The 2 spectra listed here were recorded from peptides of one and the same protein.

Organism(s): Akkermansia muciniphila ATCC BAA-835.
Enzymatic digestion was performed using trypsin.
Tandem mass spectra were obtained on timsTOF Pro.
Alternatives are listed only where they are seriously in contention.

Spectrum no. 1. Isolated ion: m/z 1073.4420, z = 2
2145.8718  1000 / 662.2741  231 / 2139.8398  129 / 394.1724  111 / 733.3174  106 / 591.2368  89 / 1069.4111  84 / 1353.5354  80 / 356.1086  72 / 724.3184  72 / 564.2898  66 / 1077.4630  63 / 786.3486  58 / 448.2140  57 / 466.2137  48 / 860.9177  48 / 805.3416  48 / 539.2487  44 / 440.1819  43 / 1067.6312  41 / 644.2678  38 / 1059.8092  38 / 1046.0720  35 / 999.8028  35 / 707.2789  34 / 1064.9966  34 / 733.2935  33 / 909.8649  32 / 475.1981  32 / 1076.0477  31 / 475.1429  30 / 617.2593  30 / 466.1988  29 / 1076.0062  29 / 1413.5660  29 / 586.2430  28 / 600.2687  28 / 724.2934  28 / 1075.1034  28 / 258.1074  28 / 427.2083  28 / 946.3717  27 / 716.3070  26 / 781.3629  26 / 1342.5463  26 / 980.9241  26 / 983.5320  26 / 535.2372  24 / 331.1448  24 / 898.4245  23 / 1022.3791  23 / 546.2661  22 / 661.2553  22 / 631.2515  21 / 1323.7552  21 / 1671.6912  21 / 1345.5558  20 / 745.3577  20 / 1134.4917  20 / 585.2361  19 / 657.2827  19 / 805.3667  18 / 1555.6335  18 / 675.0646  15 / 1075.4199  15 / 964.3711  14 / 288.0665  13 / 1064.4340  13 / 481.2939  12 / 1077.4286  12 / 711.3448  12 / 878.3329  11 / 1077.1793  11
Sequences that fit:
1) ADAAFDAAAC(cam)IGC(cam)GAC(cam)VASC(cam)K (99%)
Annotation: b3 (258.11); y3 (394.17); y5-H2O (546.27); y5 (564.29); b6 (591.24); b7-H2O (644.27); b7 (662.27); y13++ (707.28); y6 (724.32); b8 (733.32); b9-H2O (786.35); b10-H2O (946.37); b10 (964.37); precursor-H2O++ (1064.43); y10 (1069.41); b11 (1077.46); b12 (1134.49); y12 (1342.55); y13 (1413.57); y15 (1555.63); precursor (2145.87)

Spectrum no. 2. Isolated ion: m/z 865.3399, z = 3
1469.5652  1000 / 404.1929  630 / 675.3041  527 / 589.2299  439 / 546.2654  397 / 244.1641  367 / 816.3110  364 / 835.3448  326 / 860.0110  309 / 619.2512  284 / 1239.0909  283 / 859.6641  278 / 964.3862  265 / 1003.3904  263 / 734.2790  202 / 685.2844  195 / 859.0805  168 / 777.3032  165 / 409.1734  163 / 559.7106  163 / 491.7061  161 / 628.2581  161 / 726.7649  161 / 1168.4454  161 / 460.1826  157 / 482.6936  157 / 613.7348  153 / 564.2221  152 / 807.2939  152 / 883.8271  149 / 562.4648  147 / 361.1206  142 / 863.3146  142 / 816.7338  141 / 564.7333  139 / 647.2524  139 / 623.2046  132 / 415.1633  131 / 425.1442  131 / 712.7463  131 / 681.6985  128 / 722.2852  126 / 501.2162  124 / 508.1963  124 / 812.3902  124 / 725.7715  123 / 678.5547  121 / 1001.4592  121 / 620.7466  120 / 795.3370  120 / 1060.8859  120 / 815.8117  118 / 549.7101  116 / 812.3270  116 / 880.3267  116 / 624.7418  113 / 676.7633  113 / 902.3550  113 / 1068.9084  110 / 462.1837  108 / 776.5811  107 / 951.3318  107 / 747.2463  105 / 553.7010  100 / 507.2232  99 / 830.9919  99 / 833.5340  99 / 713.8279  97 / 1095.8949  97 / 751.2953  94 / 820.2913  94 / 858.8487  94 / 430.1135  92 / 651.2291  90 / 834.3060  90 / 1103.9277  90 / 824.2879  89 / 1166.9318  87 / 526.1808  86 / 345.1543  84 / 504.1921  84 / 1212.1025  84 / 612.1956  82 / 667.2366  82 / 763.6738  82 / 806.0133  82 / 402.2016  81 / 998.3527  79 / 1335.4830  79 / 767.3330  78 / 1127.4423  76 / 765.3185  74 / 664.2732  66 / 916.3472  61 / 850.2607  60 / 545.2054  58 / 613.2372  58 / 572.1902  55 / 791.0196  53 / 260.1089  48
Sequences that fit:
1) QMEAEGFGNC(cam)TNQYEC(cam)EAAC(cam)PK (99%)
Annotation: y2 (244.16); b2 (260.11); y3 (404.19); y7-H2O++ (409.17); b4 (460.18); y8++ (482.69); y5 (546.27); y9++ (564.22); b5-NH3 (572.19); b5 (589.23); y10-H2O++ (619.25); y10++ (628.26); y6 (675.30); y11-NH3++ (676.76); y11++ (685.28); y13-NH3++ (807.29); y13++ (815.81); y7 (835.34); precursor-NH3+++ (859.66); b9 (964.39); y17++ (1003.39); y9 (1127.44)

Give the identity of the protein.
4Fe-4S ferredoxin iron-sulfur binding domain protein (Amuc_0984, B2UQS8).

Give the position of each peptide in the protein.
ADAAFDAAACIGCGACVASCK (154-174), QMEAEGFGNCTNQYECEAACPK (209-230).

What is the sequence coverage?
Coverage: 43 of 255 residues, 17%.